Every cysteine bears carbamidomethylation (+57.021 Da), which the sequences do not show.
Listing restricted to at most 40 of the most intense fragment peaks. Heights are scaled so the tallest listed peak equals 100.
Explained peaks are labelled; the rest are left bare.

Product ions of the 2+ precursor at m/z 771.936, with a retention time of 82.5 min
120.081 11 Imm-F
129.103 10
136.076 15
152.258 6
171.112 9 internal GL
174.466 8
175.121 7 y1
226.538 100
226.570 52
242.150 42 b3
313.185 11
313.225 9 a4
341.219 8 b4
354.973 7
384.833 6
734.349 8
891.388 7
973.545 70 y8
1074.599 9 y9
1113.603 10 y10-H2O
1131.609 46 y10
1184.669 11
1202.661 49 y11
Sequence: AGLVAGTPAFQELLR
Posterior probability: 0.90
Formula: C70H115N19O20 | Bonds covered: 6 of 14 | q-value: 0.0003 | Protein: D-serine dehydratase (FOMPIDRAFT_1028122, S8EGY6) | Precursor neutral mass: 1541.857 Da

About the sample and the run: Biological source: Fomitopsis pinicola. The protease here was trypsin. Mass spectrometer used: Orbitrap Exploris 480.